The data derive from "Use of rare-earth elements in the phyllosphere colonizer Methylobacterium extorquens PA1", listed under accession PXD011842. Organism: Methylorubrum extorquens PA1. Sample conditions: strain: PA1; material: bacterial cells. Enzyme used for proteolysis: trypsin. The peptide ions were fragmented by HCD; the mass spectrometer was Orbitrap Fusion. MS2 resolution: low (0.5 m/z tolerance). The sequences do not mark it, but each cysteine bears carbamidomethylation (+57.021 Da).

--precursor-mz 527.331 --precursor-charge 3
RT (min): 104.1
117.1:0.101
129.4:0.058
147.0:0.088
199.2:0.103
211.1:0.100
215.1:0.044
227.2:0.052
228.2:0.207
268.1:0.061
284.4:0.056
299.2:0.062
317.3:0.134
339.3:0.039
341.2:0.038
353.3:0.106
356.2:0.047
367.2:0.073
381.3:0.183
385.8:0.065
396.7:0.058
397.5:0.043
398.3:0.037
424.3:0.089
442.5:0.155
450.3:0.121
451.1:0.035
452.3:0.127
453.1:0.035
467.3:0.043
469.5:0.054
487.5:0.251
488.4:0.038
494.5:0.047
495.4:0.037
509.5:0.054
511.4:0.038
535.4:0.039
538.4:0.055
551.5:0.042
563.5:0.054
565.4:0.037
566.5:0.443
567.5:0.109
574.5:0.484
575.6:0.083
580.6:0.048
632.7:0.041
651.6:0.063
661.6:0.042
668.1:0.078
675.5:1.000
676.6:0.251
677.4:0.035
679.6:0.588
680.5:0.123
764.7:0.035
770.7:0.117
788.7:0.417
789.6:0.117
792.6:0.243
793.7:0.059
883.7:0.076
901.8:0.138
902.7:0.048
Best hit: VQAPLGILLTSGLGLK (99%)
Explained intensity: 66%
Measured neutral mass: 1578.971 Da
Stretches of unproven order: V1-Q2, P4-L5, G12-L13, G14-L15
Labelled peaks: 147.0: y1, 317.3: y3, 487.5: y5, 574.5: y6, 675.5: y7, 788.7: y8, 901.8: y9, 228.2: b2, 299.2: b3, 509.5: b5, 566.5: b6, 679.6: b7, 792.6: b8, 469.5: y5-H2O, 442.5: y9-H2O^2+, 488.4: y5 iso1, 567.5: b6 iso1, 575.6: y6 iso1, 676.6: y7 iso1, 680.5: b7 iso1, 789.6: y8 iso1, 793.7: b8 iso1, 902.7: y9 iso1